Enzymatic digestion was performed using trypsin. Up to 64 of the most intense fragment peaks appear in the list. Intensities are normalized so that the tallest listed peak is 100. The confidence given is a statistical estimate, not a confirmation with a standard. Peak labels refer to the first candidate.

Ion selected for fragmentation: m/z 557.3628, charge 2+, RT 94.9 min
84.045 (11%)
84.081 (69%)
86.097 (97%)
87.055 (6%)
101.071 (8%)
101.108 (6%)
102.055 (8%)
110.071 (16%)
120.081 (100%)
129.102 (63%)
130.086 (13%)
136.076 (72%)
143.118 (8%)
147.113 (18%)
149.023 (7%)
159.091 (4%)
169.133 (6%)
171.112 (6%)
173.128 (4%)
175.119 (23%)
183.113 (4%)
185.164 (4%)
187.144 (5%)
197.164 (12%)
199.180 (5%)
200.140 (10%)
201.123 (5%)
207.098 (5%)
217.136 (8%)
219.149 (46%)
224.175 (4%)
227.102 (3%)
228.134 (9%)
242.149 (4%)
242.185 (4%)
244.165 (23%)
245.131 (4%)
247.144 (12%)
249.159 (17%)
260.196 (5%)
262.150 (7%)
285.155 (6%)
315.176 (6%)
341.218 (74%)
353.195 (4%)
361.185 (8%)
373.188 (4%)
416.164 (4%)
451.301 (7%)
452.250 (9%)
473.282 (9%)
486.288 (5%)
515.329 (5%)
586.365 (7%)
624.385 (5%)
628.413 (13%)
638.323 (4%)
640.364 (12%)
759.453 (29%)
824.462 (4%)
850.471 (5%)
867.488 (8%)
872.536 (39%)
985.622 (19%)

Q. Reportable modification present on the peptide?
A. No modifications to list.

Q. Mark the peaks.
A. imm. Q-NH3 = 84.05, imm. K-NH3 = 84.08, imm. L/I = 86.10, imm. Q = 101.07, a1 = 101.11, y1 = 175.12, b2-H2O = 224.18, b2 = 242.19, internal LQV = 341.22, internal MLQ = 373.19, y4 = 515.33, y5 = 628.41, y6 = 759.45, y7 = 872.54, y8 = 985.62

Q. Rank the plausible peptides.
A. KLIMLQVLR (confident, 99%)